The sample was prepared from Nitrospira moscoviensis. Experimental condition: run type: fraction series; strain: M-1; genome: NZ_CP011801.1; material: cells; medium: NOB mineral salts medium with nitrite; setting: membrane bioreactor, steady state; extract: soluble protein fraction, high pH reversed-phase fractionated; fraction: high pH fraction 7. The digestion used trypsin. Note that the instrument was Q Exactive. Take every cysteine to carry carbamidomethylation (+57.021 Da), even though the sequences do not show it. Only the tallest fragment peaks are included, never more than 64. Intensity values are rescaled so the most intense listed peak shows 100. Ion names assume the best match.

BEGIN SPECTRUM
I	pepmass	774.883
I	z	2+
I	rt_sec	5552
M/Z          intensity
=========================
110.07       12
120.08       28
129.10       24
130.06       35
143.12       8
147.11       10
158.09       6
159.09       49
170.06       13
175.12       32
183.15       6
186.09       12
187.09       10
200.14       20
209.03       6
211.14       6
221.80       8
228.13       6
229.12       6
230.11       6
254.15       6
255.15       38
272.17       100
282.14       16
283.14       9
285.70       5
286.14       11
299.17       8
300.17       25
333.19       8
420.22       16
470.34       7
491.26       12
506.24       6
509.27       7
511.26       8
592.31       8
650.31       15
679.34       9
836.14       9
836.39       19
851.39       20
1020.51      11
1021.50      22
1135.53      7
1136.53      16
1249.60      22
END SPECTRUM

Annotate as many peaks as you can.
147.11 -> y1 +K, 333.19 -> y2 +W, 420.22 -> y3 +S, 491.26 -> y4 +A, 592.31 -> y5 +T, 679.34 -> y6 +S, 851.39 -> y8 +GD, 1021.50 -> y10 +GL, 511.26 -> y10^2, 1136.53 -> y11 +D, 1249.60 -> y12 +L, 300.17 -> b2 +WL, 129.10 -> y1-H2O, 272.17 -> a2, 228.13 -> GLG internal, 229.12 -> LD internal, 286.14 -> LDG internal, 159.09 -> imm W

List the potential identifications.
1. WLLDGLGDSTASWK - 99%
Further peaks fit a co-eluting peptide: QGLLDALWGSTTER [z=2] - 175.12 -> y1, 186.09 -> b2, 299.17 -> b3, 650.31 -> y6, 836.39 -> y7, 1020.51 -> y9, 1135.53 -> y10